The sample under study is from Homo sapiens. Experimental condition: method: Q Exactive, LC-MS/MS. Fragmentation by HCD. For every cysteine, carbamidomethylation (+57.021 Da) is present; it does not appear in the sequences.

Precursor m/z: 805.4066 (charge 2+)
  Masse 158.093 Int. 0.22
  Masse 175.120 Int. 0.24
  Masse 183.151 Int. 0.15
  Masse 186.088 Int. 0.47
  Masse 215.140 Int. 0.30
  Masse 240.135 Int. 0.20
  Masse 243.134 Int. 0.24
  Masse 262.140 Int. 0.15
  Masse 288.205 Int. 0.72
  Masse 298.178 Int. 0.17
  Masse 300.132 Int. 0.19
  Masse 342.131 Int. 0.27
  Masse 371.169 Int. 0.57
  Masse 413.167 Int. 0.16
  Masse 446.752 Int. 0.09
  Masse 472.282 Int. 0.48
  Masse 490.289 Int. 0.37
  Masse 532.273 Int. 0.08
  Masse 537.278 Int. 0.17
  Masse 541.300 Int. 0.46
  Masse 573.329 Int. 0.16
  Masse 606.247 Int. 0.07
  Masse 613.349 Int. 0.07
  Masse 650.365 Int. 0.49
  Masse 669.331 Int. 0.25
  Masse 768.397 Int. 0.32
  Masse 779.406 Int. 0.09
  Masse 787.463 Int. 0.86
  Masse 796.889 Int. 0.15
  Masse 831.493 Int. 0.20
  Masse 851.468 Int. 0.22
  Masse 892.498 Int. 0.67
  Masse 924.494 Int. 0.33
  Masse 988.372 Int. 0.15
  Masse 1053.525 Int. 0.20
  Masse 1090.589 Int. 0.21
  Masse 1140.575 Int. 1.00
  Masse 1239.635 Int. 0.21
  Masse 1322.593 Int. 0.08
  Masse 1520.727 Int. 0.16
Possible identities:
- NANAVSEGVVHEDLR	0.99
Modifications: none; Theoretical neutral mass: 1608.7856 Da; Explained intensity: 43%; Backbone bonds with an ion: 11 of 14; Neutral mass: 1608.799 Da
Interpreted peaks: a2+ at 158.093; y1+ at 175.120; b2+ at 186.088; y2+ at 288.205; b3+ at 300.132; b4+ at 371.169; y4+ at 532.273; y5+ at 669.331; y6+ at 768.397; precursor-NH3++ at 796.889; y8+ at 924.494; y9+ at 1053.525; y10+ at 1140.575; y11+ at 1239.635; b13+ at 1322.593